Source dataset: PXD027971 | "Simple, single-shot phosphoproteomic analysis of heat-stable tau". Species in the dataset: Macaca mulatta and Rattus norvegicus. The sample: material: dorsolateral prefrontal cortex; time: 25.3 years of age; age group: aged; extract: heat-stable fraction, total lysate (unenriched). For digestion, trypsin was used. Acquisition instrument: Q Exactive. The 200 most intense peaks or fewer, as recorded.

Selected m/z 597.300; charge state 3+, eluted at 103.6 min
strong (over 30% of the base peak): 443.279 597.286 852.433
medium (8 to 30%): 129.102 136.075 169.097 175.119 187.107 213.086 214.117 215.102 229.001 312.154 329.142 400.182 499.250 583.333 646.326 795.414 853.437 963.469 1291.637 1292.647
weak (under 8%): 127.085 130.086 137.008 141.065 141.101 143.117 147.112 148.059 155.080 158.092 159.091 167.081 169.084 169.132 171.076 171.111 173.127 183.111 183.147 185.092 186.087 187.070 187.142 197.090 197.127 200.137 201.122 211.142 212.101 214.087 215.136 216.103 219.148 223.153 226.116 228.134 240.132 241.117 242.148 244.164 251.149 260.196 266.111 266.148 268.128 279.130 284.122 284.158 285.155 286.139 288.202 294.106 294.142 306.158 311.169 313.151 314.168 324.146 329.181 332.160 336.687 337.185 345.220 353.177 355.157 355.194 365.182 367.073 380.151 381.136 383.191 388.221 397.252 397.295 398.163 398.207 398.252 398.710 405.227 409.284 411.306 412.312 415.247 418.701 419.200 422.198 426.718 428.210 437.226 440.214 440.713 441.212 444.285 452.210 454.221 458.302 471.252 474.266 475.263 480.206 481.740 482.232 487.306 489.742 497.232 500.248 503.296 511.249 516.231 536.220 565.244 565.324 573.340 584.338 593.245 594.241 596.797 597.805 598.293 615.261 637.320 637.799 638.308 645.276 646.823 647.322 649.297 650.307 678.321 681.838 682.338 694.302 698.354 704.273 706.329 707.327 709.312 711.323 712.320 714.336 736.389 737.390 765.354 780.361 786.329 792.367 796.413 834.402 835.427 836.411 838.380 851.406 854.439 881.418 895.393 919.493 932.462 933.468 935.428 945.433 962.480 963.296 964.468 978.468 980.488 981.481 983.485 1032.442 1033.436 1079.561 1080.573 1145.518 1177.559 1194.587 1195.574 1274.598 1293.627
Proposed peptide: VDVNAPDVQGPDWHLK
Match confidence: secure, 99%
Theoretical neutral mass: 1788.8795 Da
Explained intensity: 43%
Backbone bonds with an ion: 14 of 15
Neutral mass: 1788.878 Da
Fragment ions: y1 at 147.112, y2 at 260.196, y3 at 397.252, y4 at 583.333, y5 at 698.354, y6 at 795.414, y6++ at 398.207, y7 at 852.433, y7++ at 426.718, y8 at 980.488, y9 at 1079.561, y10 at 1194.587, y11 at 1291.637, y11++ at 646.326, y12++ at 681.838, b2 at 215.102, b3 at 314.168, b4 at 428.210, b5 at 499.250, b7 at 711.323, y1-H2O at 129.102, y1-NH3 at 130.086, y4-H2O at 565.324, y8-H2O at 962.480, y8-NH3 at 963.469, y8-H2O++ at 481.740, y10-NH3 at 1177.559, y11-NH3 at 1274.598, y11-H2O++ at 637.320, y11-NH3++ at 637.799, b2-H2O at 197.090, b7-NH3 at 694.302, a2 at 187.107, a5 at 471.252, internal APD at 284.122, internal VNA at 285.155, internal PDV at 312.154, internal DVN at 329.142, internal APDV at 383.191, internal NAPD at 398.163, internal DVNA at 400.182, internal WHL at 437.226, internal PDVQ at 440.214, internal PDVQG at 497.232, internal PDWH at 536.220, Imm-W at 159.091, b2 iso1 at 216.103, y6++ iso1 at 398.710, y4 iso1 at 584.338, y11++ iso1 at 646.823, y11++ iso2 at 647.322, y12++ iso1 at 682.338, b7 iso1 at 712.320, y6 iso1 at 796.413, y7 iso1 at 853.437, y7 iso2 at 854.439, y8-NH3 iso1 at 964.468, y9 iso1 at 1080.573, y11 iso1 at 1292.647